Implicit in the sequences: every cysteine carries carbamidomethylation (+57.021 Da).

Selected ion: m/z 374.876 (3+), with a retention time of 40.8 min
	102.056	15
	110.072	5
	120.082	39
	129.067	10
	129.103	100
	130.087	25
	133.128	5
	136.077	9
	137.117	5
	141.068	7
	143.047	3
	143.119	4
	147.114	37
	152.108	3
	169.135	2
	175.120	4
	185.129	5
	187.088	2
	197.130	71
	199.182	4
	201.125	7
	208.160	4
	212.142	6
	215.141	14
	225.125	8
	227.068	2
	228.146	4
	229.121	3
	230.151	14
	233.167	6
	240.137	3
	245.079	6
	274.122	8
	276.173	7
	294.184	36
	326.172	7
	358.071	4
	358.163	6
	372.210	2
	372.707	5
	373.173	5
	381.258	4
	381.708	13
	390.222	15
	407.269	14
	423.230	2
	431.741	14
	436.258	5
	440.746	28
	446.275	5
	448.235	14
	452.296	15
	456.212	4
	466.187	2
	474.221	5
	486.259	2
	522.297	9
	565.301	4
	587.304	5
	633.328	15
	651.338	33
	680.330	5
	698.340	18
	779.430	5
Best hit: ELTKEDLFK
Probability correct: 99%
Monoisotopic mass: 1121.5968 Da
Share of listed intensity explained: 68%
Organism: Homo sapiens
Order not fixed by the main ion series: E1-L2
Labelled peaks: y1 = 147.11, y2 = 294.18, y3 = 407.27, y4 = 522.30, y5 = 651.34, y5^2 = 326.17, y6 = 779.43, y6^2 = 390.22, y7^2 = 440.75, y1-H2O = 129.10, y1-NH3 = 130.09, y2-H2O = 276.17, y5-H2O = 633.33, y6-NH3^2 = 381.71, y7-H2O^2 = 431.74, b2-H2O = 225.13, b6-H2O = 698.34, a1 = 102.06, a2 = 215.14, DL-CO internal = 201.13, TK-H2O internal = 212.14, ED-H2O internal = 227.07, DL internal = 229.12, TK internal = 230.15, ED internal = 245.08, EDL internal = 358.16, KED internal = 373.17, TKED internal = 474.22, KEDL internal = 486.26, F immonium = 120.08

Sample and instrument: In terms of species, the sample is from Homo sapiens. The sample: extract: whole proteome; method: triplex SILAC (light/medium/heavy), basic reversed-phase fractionation, Q Exactive; silac mix: light DMSO, medium lenalidomide 1 uM, heavy lenalidomide 10 uM; fraction: 19. Digestion was done with trypsin. Fragment ions were generated by HCD.